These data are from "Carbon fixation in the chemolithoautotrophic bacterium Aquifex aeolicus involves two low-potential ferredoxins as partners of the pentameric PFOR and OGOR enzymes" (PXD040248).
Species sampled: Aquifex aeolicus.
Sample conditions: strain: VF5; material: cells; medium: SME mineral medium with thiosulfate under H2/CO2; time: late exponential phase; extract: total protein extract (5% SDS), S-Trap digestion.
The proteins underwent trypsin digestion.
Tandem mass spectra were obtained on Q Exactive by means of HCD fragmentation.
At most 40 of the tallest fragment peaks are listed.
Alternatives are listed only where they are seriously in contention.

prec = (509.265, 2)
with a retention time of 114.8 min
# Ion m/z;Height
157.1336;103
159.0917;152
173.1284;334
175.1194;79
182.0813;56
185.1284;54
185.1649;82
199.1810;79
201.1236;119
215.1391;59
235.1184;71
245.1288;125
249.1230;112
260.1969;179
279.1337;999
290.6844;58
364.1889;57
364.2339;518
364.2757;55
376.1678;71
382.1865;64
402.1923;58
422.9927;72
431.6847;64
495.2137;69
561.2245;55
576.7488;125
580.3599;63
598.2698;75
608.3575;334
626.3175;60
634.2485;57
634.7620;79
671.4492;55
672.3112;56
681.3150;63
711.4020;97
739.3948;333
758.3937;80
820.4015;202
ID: ILHPFMPY
How sure: 0.95
Chemical formula: C51H72N10O10S
Calculated mass: 1016.5154 Da
Explained intensity: 52%
Bond coverage: 4 of 7
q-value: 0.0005
Observed mass: 1016.515 Da
Specificity: one end was not made by the enzyme
Residues whose order the peaks leave open: I1-H3, P4-F5
Labelled peaks:
- y1, 182.08
- a2, 199.18
- int(HP), 235.12
- int(PF), 245.13
- y2, 279.13
- b3, 364.23
- int(PFM), 376.17
- int(HPF), 382.19
- a5, 580.36
- b5, 608.36
- a6, 711.40
- b6, 739.39